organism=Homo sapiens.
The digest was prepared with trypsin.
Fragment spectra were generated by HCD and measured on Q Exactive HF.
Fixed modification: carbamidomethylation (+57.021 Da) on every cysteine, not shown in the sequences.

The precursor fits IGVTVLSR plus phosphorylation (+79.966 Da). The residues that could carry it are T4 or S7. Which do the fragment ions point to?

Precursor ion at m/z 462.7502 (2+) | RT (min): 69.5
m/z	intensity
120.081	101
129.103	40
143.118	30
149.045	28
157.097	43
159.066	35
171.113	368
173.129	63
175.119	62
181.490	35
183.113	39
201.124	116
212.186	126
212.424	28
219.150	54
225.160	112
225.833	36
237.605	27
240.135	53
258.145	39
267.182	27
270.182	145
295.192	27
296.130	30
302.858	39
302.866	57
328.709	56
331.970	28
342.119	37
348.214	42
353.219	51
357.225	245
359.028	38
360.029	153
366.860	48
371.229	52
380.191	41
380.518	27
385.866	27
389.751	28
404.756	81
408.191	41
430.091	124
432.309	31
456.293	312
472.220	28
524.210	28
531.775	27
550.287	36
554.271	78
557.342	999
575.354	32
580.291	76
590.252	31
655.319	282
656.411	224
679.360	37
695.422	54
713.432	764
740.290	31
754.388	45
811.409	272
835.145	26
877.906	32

Ion(s) y2 at 342.119, b4 at 371.229 and y4 at 554.271: match for S7, no match for T4. Localized to S7: IGVTVLS[+79.9663]R.

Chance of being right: 85%
Competing matches: LGVTVLS[+79.9663]R (prob. 10%)
Labelled peaks for the leading candidate: {"129.103": "internal-GV-CO", "143.118": "a2", "157.097": "internal-GV", "171.113": "b2", "173.129": "internal-VT-CO", "175.119": "y1", "183.113": "internal-VT-H2O", "201.124": "internal-VT", "240.135": "internal-GVT-H2O", "258.145": "internal-GVT", "270.182": "b3", "328.709": "y6-H3PO4++", "342.119": "y2", "353.219": "b4-H2O", "357.225": "y3-H3PO4", "371.229": "b4", "456.293": "y4-H3PO4", "554.271": "y4", "557.342": "y5-H3PO4", "655.319": "y5", "656.411": "y6-H3PO4", "713.432": "y7-H3PO4", "754.388": "y6", "811.409": "y7"}